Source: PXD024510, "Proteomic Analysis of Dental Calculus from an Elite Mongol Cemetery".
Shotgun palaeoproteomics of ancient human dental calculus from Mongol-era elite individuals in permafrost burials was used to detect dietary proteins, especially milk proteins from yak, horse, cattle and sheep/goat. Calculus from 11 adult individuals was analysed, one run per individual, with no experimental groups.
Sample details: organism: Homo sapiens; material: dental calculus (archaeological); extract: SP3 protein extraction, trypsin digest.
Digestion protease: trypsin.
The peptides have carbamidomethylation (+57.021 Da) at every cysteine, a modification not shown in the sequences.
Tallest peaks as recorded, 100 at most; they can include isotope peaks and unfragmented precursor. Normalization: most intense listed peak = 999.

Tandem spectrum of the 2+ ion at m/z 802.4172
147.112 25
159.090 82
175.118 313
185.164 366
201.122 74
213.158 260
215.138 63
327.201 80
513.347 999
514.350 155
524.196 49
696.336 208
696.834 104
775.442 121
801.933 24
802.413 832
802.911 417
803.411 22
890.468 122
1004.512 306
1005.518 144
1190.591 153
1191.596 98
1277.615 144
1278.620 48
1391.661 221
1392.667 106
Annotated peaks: 175.118 [y(1)]; 513.347 [y(4)]; 775.442 [y(6)]; 890.468 [y(7)]; 1004.512 [y(8)]; 1190.591 [y(9)]; 1277.615 [y(10)]; 1391.661 [y(11)]; 696.336 [y(11) 2+]; 213.158 [b(2)]; 327.201 [b(3)]; 185.164 [a(2)]; 802.413 [p 2+]; 159.090 [W immonium]; 514.350 [y(4) isotope]; 696.834 [y(11) 2+ isotope]; 802.911 [p 2+ isotope]; 803.411 [p 2+ 2nd isotope]; 1005.518 [y(8) isotope]; 1191.596 [y(9) isotope]; 1278.620 [y(10) isotope]; 1392.667 [y(11) isotope]
Best hit: IVNSWNDFDPLKR
Confidence: 99%
Modified residues: none; Calculated monoisotopic mass: 1602.8154 Da; Error: +2.7 ppm; Explained intensity: 96%; Bonds covered: 8 of 12; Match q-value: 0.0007; Observed mass: 1602.820 Da